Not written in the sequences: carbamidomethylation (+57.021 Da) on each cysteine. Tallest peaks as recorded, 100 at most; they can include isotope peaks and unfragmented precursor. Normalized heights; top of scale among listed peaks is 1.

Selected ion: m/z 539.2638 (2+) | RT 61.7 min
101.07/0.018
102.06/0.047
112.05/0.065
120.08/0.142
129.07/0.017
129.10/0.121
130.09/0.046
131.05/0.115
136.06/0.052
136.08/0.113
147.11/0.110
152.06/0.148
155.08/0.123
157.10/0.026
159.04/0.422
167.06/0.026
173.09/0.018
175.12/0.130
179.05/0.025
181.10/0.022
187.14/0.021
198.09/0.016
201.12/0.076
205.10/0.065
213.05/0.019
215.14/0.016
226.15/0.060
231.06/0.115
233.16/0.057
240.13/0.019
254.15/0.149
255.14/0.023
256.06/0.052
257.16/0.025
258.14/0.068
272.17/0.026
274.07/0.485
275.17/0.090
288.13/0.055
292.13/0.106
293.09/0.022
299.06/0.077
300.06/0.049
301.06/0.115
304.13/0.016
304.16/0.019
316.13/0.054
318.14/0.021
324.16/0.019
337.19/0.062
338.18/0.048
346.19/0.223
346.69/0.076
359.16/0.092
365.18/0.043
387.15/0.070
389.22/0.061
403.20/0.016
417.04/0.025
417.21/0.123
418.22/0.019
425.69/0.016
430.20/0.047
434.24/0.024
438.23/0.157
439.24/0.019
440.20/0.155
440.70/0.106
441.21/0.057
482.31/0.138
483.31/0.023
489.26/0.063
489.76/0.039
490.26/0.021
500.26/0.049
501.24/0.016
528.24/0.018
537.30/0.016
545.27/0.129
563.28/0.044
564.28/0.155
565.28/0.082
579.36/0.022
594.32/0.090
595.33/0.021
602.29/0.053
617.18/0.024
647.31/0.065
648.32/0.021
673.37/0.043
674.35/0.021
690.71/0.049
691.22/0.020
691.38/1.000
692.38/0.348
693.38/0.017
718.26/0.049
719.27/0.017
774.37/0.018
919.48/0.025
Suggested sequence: [Carbamyl]-DDLPGVYQK, very high, 99%
PTMs: carbamylation on the N-terminus
Calculated monoisotopic mass: 1076.5138 Da
Mass error: -0.7 ppm
Source protein: Superkiller complex protein 3 (SKIC3, Q6PGP7)
Location: 94-102
Measured neutral mass: 1076.513 Da
Order not fixed by the main ion series: none
Peak assignments: y6 = 691.38, b2 = 274.07, b1 = 159.04, y6 13C = 692.38, y6++ = 346.19, y3 = 438.23, internal-PGV = 254.15, internal-PGVYQ = 545.27, internal-PG = 155.08, internal-PGVY = 417.21, y1-H2O = 129.10, a1 = 131.05, immonium Y = 136.08, y1 = 147.11, internal-YQ = 292.13, a3 = 359.16, y5 = 594.32, y2 = 275.17, y6++ 13C = 346.69, b3 = 387.15, y2-NH3 = 258.14, b2-H2O = 256.06, y1-NH3 = 130.09, internal-GV = 157.10, y2-H2O = 257.16, y8 = 919.48, y5 13C = 595.33, y6-NH3 = 674.35, y3 13C = 439.24, internal-PGVY 13C = 418.22, immonium Q = 101.07, y6 13C2 = 693.38, y4 = 537.30

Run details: The material is from Homo sapiens. The digest was prepared with trypsin. Fragmentation method: HCD.